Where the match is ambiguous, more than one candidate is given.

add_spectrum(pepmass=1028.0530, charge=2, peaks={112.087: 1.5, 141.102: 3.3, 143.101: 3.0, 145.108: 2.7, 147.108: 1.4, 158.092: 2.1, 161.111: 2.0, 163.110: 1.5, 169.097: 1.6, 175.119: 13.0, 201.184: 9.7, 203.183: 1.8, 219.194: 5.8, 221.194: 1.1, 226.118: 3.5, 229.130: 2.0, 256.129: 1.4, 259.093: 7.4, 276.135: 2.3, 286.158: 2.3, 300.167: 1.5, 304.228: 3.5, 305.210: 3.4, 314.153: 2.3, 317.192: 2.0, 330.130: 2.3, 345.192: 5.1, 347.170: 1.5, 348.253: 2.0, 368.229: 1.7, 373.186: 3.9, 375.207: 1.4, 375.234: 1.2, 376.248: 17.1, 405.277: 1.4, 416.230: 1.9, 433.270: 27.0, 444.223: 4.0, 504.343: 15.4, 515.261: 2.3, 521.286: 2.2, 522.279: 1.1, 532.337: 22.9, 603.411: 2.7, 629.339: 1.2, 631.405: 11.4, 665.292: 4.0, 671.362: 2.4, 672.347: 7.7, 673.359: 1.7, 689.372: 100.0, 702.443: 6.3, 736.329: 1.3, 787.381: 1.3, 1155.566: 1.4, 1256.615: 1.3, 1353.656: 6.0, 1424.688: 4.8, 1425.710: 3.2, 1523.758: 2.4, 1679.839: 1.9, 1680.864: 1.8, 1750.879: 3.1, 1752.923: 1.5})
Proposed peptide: [+304.2054]-AGVVAPTGFFDPAGFAAR
Confidence: 0.99
Monoisotopic mass: 2054.0892 Da
Protein match: Protein fucoxanthin chlorophyll a/c protein (Lhcx2, B7FR60)
Position in protein: 31-48
Measured neutral mass: 2054.091 Da
Specificity: one end was not made by the enzyme
Order taken from the database: G8-D11, P12-A13, G14-F15
Fragment assignments:
ion	m/z
y1	175.12
y3	317.19
y5	521.29
y7	689.37
y11	1155.57
y12	1256.62
y13	1353.66
y14	1424.69
y15	1523.76
y17	1679.84
b1	376.25
b2	433.27
b3	532.34
b4	631.41
b5	702.44
y1-NH3	158.09
y2-NH3	229.13
y3-NH3	300.17
y7-NH3	672.35
a1	348.25
a2	405.28
a3	504.34
a4	603.41
int. AP-CO	141.10
int. AP	169.10
int. PAG	226.12
int. PTG	256.13
int. AGF	276.14
int. AGFA	347.17
int. PAGF	373.19
int. PAGFA	444.22
int. PAGFAA	515.26
int. PTGFFD	665.29
immonium R-NH3	112.09
intact tag	305.21

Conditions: Sample from Phaeodactylum tricornutum. Experimental condition: material: cells. The proteins had been digested by trypsin. The instrument was LTQ Orbitrap Velos.